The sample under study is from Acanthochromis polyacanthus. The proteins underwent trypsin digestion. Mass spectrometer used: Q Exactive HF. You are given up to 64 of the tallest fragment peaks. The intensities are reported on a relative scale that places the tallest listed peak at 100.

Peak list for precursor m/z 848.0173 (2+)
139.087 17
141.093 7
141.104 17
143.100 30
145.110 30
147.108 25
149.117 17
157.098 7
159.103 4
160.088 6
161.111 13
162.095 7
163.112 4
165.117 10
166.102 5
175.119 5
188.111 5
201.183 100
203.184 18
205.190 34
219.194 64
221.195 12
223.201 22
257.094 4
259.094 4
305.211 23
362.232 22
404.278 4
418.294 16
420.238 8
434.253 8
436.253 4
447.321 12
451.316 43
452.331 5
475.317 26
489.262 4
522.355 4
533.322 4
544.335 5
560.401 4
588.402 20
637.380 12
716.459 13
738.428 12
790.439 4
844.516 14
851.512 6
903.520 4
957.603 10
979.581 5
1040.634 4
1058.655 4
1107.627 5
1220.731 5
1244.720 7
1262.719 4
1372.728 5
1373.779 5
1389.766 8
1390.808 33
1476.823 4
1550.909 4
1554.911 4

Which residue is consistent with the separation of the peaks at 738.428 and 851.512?
Taking the difference yields 113.084, in agreement with leucine or isoleucine (L/I), residue mass 113.084.

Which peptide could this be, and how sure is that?
[+304.2054]-GLLQQLTGEK[+304.2054] (prob. 0.99)

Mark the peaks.
305.211 → tag ion
362.232 → b1
447.321 → a2
451.316 → y1
475.317 → b2
560.401 → a3
588.402 → b3
637.380 → y3
716.459 → b4
738.428 → y4
844.516 → b5
851.512 → y5
957.603 → b6
1040.634 → b7-H2O
1058.655 → b7
1107.627 → y7
1244.720 → b9

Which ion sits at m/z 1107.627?
m/z 1107.627 corresponds to y7, i.e. the last 7 residues (QQLTGEK), charge 1+.

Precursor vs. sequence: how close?
Taking 848.0167 as the calculated m/z, the error equals +0.7 ppm.